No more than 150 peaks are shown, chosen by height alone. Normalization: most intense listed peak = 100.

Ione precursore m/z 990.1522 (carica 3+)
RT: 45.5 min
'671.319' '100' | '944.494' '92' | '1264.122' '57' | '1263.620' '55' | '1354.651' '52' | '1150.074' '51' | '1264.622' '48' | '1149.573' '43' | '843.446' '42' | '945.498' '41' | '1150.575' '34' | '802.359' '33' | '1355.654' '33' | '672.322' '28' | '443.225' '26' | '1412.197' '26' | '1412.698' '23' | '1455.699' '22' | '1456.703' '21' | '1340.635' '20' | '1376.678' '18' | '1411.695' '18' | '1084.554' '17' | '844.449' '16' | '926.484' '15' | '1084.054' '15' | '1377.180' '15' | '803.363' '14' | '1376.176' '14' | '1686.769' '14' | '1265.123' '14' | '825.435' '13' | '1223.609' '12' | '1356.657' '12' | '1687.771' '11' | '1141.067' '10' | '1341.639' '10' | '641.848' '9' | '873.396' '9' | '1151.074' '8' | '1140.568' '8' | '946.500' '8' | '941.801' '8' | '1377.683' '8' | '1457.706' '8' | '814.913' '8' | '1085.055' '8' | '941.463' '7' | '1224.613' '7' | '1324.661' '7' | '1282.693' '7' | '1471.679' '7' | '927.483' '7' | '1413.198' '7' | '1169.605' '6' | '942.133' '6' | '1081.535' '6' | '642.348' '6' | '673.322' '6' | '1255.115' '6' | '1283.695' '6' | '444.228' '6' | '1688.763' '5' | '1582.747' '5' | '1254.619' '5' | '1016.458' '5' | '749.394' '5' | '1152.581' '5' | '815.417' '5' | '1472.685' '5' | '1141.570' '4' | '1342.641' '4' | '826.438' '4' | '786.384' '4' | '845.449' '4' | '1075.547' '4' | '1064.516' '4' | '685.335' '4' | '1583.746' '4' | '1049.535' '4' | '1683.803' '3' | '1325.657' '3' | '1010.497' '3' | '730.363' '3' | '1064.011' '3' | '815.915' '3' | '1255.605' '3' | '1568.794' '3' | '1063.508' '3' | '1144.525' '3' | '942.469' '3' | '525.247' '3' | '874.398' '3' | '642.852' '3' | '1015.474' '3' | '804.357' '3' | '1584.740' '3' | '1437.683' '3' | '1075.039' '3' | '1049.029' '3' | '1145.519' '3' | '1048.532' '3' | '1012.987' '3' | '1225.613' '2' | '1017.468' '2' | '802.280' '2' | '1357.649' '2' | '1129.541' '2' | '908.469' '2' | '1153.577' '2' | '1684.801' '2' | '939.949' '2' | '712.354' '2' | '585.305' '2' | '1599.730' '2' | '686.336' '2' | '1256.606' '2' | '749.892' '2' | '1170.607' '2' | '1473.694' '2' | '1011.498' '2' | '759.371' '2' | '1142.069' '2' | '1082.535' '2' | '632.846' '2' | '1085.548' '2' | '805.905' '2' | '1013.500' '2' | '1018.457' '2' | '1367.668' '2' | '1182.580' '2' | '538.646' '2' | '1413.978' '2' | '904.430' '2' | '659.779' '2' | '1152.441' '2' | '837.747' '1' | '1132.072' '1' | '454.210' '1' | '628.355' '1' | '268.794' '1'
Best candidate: EKETEIITPQISQMPVEAAAMPMPQAQ
Posterior probability: 99%
PTMs: none | Molecular formula: C127H210N32O43S3 | Calculated monoisotopic mass: 2967.4392 Da | Precursor error: -1.5 ppm | Bond coverage: 15 of 26 | Protein match: Biotin carboxyl carrier protein of acetyl-CoA carboxylase (accB, A0A0H3JRK8) | Protein's organism: Staphylococcus aureus
Fragment assignments:
  443.225 y4
  671.319 y6 +PM
  802.359 y7 +M
  873.396 y8 +A
  1015.474 y10 +AA
  1340.635 y13 +PVE
  1471.679 y14 +M
  1599.730 y15 +Q
  1686.769 y16 +S
  730.363 b6
  843.446 b7 +I
  944.494 b8 +T
  1169.605 b10 +PQ
  585.305 b10²⁺
  1282.693 b11 +I
  641.848 b11²⁺
  749.394 b13²⁺ +SQ
  814.913 b14²⁺ +M
  1048.532 b19²⁺
  1084.054 b20²⁺ +A
  1149.573 b21²⁺ +M
  1263.620 b23²⁺ +PM
  1376.176 b25²⁺ +PQ
  1411.695 b26²⁺ +A
  712.354 b6-H2O
  825.435 b7-H2O
  926.484 b8-H2O
  1152.581 b10-NH3
  632.846 b11-H2O²⁺
  805.905 b14-H2O²⁺
  1075.039 b20-H2O²⁺
  1075.547 b20-NH3²⁺
  1140.568 b21-H2O²⁺
  1254.619 b23-H2O²⁺
  1367.668 b25-NH3²⁺
  454.210 internal PMPQ
  525.247 internal PMPQA
  685.335 internal PQISQM
  444.228 y4+i
  642.348 b11²⁺+i
  642.852 b11²⁺+2i
  672.322 y6+i
  673.322 y6+2i
  686.336 internal PQISQM+i
  749.892 b13²⁺+i
  803.363 y7+i
  815.417 b14²⁺+i
  815.915 b14²⁺+2i
  826.438 b7-H2O+i
  844.449 b7+i
  845.449 b7+2i
  874.398 y8+i
  927.483 b8-H2O+i
  945.498 b8+i
  946.500 b8+2i
  1049.029 b19²⁺+i
  1049.535 b19²⁺+2i
  1084.554 b20²⁺+i
  1085.055 b20²⁺+2i
  1085.548 b20²⁺+3i
  1141.067 b21-H2O²⁺+i
  1141.570 b21-H2O²⁺+2i
  1142.069 b21-H2O²⁺+3i
  1150.074 b21²⁺+i
  1150.575 b21²⁺+2i
  1151.074 b21²⁺+3i
  1153.577 b10-NH3+i
  1170.607 b10+i
  1255.115 b23-H2O²⁺+i
  1264.122 b23²⁺+i
  1264.622 b23²⁺+2i
  1265.123 b23²⁺+3i
  1283.695 b11+i
  1341.639 y13+i
  1342.641 y13+2i
  1376.678 b25²⁺+i
  1377.180 b25²⁺+2i
  1377.683 b25²⁺+3i
  1412.197 b26²⁺+i
  1412.698 b26²⁺+2i
  1413.198 b26²⁺+3i
  1472.685 y14+i
  1473.694 y14+2i
  1687.771 y16+i
  1688.763 y16+2i

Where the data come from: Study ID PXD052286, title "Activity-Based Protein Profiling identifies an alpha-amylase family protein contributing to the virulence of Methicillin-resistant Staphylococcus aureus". Derived from Staphylococcus aureus. The protease here was trypsin. The instrument in this experiment was LTQ Orbitrap; ions were fragmented by CID.